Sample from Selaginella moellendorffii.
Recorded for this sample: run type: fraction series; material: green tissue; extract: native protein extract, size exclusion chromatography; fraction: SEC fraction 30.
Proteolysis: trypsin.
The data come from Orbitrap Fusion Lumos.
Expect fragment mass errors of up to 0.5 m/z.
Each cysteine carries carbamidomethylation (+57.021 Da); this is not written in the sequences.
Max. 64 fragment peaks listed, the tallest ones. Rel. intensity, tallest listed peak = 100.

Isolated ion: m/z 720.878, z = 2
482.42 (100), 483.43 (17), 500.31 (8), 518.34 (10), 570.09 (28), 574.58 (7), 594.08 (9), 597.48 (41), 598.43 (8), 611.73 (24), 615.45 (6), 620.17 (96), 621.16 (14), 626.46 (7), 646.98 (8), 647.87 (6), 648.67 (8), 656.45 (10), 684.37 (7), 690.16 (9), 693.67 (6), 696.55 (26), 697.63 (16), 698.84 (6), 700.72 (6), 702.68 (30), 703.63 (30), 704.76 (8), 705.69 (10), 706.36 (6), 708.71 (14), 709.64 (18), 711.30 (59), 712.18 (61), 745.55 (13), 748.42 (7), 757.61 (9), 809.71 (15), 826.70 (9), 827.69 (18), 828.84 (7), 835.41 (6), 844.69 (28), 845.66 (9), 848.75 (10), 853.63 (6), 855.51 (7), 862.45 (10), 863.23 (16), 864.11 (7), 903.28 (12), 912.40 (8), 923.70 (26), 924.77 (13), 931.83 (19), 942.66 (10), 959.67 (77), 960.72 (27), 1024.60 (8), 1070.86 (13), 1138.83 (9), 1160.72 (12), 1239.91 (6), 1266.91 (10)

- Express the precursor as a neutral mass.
  That works out to 1439.741 Da: (m/z − 1.00728) × 2.

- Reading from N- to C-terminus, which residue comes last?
  That is arginine (R).

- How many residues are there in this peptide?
  The peptide has 13 residues.

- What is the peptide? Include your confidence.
  DSPAFNLVDPPLR
Est. probability: 0.99

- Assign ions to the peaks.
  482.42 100 y4
483.43 17 y4 13C
500.31 8 b5-H2O
518.34 10 b5
570.09 28 ?
574.58 7 ?
594.08 9 ?
597.48 41 y5
598.43 8 y5 13C
611.73 24 ?
615.45 6 b6-NH3
620.17 96 y11^2
621.16 14 ?
626.46 7 ?
646.98 8 ?
647.87 6 ?
648.67 8 ?
656.45 10 ?
684.37 7 ?
690.16 9 ?
693.67 6 ?
696.55 26 y6
697.63 16 ?
698.84 6 ?
700.72 6 ?
702.68 30 ?
703.63 30 ?
704.76 8 ?
705.69 10 ?
706.36 6 ?
708.71 14 ?
709.64 18 ?
711.30 59 ?
712.18 61 precursor-H2O^2
745.55 13 b7
748.42 7 ?
757.61 9 ?
809.71 15 y7
826.70 9 ?
827.69 18 ?
828.84 7 ?
835.41 6 ?
844.69 28 b8
845.66 9 b8 13C
848.75 10 ?
853.63 6 ?
855.51 7 ?
862.45 10 ?
863.23 16 ?
864.11 7 ?
903.28 12 ?
912.40 8 ?
923.70 26 y8
924.77 13 y8 13C
931.83 19 ?
942.66 10 b9-NH3
959.67 77 b9
960.72 27 b9 13C
1024.60 8 ?
1070.86 13 y9
1138.83 9 ?
1160.72 12 ?
1239.91 6 ?
1266.91 10 b12